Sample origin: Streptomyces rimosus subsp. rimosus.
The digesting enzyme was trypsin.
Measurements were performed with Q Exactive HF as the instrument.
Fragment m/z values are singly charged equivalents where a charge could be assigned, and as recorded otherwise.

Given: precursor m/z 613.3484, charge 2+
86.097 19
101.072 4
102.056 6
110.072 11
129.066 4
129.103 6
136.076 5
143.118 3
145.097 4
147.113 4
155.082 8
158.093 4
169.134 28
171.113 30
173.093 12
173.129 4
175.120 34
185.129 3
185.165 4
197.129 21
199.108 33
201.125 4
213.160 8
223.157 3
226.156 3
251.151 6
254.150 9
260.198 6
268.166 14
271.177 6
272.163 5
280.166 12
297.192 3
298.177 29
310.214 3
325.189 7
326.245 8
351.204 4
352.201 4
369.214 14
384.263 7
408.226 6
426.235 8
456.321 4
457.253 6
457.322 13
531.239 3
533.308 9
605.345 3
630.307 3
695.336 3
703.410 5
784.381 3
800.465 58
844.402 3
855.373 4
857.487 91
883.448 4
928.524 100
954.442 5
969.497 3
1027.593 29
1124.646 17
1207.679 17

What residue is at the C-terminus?
R = arginine.

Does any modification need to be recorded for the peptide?
Modifications to report: none.

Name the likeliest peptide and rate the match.
TPVAGPVASAVTR
Match confidence: 99%
Other possibilities: none in contention

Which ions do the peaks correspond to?
175.120 (y1), 533.308 (y5), 703.410 (y7), 800.465 (y8), 857.487 (y9), 928.524 (y10), 1027.593 (y11), 1124.646 (y12), 199.108 (b2), 298.177 (b3), 369.214 (b4), 426.235 (b5), 158.093 (y1-NH3), 280.166 (b3-H2O), 351.204 (b4-H2O), 408.226 (b5-H2O), 171.113 (a2), 101.072 (int AG-CO), 129.066 (int AG), 155.082 (int GP), 169.134 (int PV-CO), 173.129 (int VT-CO), 197.129 (int PV), 201.125 (int VT), 254.150 (int GPV), 268.166 (int PVA), 272.163 (int AVT), 325.189 (int PVAG)

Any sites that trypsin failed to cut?
None present.

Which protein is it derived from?
Aspartate aminotransferase (aspC, A0ABY3YVB1), residues 250 to 262.

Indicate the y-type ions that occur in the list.
y1, y5, y7, y8, y9, y10, y11 and y12.